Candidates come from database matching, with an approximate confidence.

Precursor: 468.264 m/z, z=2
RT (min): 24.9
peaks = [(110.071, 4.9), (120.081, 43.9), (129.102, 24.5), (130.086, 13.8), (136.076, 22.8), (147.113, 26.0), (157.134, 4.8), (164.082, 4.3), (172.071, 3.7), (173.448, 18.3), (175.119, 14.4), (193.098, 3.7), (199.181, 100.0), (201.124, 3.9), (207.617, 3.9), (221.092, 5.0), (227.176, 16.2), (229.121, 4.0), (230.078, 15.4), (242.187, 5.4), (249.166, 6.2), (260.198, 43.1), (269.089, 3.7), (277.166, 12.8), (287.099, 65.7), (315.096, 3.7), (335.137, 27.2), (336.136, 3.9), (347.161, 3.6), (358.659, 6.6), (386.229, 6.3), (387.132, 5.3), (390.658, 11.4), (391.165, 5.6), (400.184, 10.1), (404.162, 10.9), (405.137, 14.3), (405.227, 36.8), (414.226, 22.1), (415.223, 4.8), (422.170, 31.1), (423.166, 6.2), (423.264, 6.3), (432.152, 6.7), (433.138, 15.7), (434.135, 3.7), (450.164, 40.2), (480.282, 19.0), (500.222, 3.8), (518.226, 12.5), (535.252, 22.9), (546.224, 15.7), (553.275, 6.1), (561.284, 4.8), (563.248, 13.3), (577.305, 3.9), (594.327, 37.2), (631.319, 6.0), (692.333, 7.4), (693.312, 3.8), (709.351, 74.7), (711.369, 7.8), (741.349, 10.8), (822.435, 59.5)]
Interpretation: ILDNGYIK
Posterior probability: 99%
Mods: none | Chemical formula: C43H70N10O13 | Calculated monoisotopic mass: 934.5124 Da | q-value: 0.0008 | Protein match: M42 glutamyl aminopeptidase (yhfE, D5RA41) | Residues: 176-183 | Observed mass: 934.513 Da
Marked peaks:
mz,ion
129.102,y1-H2O
130.086,y1-NH3
136.076,immonium Y
147.113,y1
172.071,internal NG
193.098,internal GY-CO
199.181,a2
201.124,internal LD-CO
221.092,internal GY
227.176,b2
229.121,internal LD
230.078,internal DN
242.187,y2-H2O
260.198,y2
287.099,internal DNG
335.137,internal NGY
400.184,internal LDNG
423.264,y3
450.164,internal DNGY
480.282,y4
577.305,y5-NH3
594.327,y5
692.333,y6-NH3
709.351,y6
822.435,y7

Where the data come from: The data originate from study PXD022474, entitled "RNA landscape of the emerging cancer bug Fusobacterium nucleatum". Species sampled: Fusobacterium nucleatum subsp. nucleatum ATCC 23726. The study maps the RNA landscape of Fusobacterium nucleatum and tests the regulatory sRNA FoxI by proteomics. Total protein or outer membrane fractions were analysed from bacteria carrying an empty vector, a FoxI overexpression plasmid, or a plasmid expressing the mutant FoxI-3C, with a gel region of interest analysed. Proteins alkylated, acetone precipitated and trypsin digested; peptides desalted and analysed by nano LC-MS/MS on an Orbitrap Fusion with PicoView ion source. The sample: strain: ATCC 23726. Digestion was done with trypsin. Instrument and fragmentation method: Orbitrap Fusion, HCD.